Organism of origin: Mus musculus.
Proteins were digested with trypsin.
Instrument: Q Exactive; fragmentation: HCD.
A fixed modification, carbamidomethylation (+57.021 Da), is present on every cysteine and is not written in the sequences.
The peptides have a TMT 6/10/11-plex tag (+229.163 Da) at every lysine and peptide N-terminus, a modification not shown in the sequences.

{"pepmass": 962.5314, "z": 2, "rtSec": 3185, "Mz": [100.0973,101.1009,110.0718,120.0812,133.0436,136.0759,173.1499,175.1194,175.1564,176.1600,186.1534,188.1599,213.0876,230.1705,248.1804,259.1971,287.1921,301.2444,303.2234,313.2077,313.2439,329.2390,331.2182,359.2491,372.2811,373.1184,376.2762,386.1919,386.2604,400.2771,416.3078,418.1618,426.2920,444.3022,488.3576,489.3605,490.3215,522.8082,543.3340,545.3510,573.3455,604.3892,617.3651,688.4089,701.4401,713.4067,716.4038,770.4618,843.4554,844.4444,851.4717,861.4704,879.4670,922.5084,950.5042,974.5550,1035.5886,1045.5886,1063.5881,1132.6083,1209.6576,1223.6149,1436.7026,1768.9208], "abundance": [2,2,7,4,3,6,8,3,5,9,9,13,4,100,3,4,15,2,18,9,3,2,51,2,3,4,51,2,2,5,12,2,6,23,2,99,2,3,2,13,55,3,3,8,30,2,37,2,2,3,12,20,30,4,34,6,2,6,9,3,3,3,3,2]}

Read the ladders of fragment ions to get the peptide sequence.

From precursor m/z 962.5314 and charge 2+, the neutral mass comes to 1923.048 Da.

y ladder as read from the C-terminus, with water plus a proton (19.018) as the base:
y1 376.2762: +357.2584 = K(+229.16)
y2 489.3605: +113.0843 = L/I
y3 604.3892: +115.0287 = D
y4 701.4401: +97.0509 = P
y5 861.4704: +160.0303 = C(+57.02)
y6 974.5550: +113.0846 = L/I
y7 1045.5886: +71.0336 = A
Delta mass, final y ion to intact peptide (MH+): 878.47 = a stretch of undetermined residues

b-ion series, N-terminus onward, starting at 1.007 (a proton):
b1 331.2182: +330.2109 = T with the terminal +229.16
b2 444.3022: +113.0840 = L/I
b3 573.3455: +129.0433 = E
b4 716.4038: +143.0583 = E(+14.02)
b5 879.4670: +163.0632 = Y
b6 950.5042: +71.0372 = A
b7 1063.5881: +113.0839 = L/I
b8 1223.6149: +160.0268 = C(+57.02)

The peptide that matches is TIEE(me)YAICPDLK, with a calculated mass of 1923.043 Da. The steps do not tell L from I, so the letters chosen there are not shown by the ladders.

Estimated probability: 90%
Fragment annotation:
mz,ion
133.0436,Imm-C(cam)
136.0759,Imm-Y
213.0876,int(PD)
230.1705,cleaved tag
303.2234,a1
331.2182,b1
359.2491,y1-NH3
373.1184,int(CPD)
376.2762,y1
386.1919,int(IEE(me))
416.3078,a2
426.2920,b2-H2O
444.3022,b2
489.3605,y2
545.3510,a3
573.3455,b3
604.3892,y3
688.4089,a4
701.4401,y4
716.4038,b4
843.4554,y5-H2O
844.4444,y5-NH3
851.4717,a5
861.4704,y5
879.4670,b5
922.5084,a6
950.5042,b6
974.5550,y6
1035.5886,a7
1045.5886,y7
1063.5881,b7
1223.6149,b8